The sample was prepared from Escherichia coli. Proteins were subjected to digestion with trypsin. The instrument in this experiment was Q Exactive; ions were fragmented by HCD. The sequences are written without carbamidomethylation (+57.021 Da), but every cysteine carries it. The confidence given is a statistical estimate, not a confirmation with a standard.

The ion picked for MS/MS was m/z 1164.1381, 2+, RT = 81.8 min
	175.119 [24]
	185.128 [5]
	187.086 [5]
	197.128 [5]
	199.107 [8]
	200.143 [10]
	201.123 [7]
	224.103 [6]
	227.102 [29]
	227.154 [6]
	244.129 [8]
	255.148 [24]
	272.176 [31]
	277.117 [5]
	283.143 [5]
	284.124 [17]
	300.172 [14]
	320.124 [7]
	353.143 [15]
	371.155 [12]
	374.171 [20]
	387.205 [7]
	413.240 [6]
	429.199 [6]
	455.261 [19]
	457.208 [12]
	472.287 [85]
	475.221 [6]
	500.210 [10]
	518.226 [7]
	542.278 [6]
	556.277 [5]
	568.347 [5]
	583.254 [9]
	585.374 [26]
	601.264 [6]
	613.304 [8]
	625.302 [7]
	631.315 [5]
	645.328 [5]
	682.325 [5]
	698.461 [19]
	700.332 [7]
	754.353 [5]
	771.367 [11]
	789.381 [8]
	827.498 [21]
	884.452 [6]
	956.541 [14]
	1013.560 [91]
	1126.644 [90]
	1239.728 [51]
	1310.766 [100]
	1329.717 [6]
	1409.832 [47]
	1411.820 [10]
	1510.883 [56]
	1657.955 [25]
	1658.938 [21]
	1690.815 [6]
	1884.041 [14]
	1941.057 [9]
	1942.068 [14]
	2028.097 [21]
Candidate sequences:
1. WLSGPEFTVAILGEEILPSIR 0.99
Modified residues: none
Molecular formula: C109H171N25O31
Explained intensity: 78%
Bond coverage: 16 of 20
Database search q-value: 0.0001
From protein: D-alanine--D-alanine ligase B (ddlB, P07862)
Residues: 182-202
Assigned peaks: 1310.77 is y12; 1013.56 is y9; 1126.64 is y10; 472.29 is y4; 1510.88 is y14; 1239.73 is y11; 1409.83 is y13; 272.18 is a2; 227.10 is internal PE; 585.37 is y5; 1657.96 is y15; 175.12 is y1; 2028.10 is y19; 827.50 is y7; 374.17 is internal PEF; 455.26 is y4-NH3; 698.46 is y6; 284.12 is internal GPE; 300.17 is b2; 1942.07 is y18+i; 1884.04 is y17; 956.54 is y8; 371.16 is internal SGPE; 1941.06 is y18; 199.11 is internal PE-CO; 387.21 is b3; 201.12 is internal LS; 413.24 is internal ILGE; 429.20 is internal LGEE; 475.22 is internal PEFT; 277.12 is internal EF; 568.35 is y5-NH3; 185.13 is internal AI